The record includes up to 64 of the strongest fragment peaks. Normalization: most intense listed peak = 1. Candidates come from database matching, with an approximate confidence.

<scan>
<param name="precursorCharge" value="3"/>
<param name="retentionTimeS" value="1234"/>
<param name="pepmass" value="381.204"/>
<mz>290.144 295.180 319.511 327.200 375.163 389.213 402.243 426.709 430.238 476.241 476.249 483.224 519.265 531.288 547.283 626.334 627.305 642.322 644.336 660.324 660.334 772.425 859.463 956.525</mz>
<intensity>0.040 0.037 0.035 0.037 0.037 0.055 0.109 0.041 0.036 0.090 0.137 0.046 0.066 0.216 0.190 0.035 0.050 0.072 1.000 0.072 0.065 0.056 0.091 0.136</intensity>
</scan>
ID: ANPSKPASVDR - very strong, 99%
PTMs: none
Formula: C47H80N16O17
Theoretical neutral mass: 1140.5887 Da
Cleavages seen: 8 of 10
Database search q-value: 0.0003
Explained peaks: 290.144: y(2), 319.511: y(9)³⁺, 389.213: y(3), 430.238: y(8)²⁺, 476.249: y(4), 547.283: y(5), 626.334: y(6)-H2O, 627.305: y(6)-NH3, 644.336: y(6), 772.425: y(7), 859.463: y(8), 956.525: y(9)

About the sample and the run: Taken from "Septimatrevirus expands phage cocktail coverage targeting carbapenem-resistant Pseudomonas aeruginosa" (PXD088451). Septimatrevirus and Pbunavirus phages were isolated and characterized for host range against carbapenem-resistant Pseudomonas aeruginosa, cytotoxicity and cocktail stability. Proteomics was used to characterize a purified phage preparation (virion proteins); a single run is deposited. Protease for the digest: trypsin. Acquired on timsTOF HT.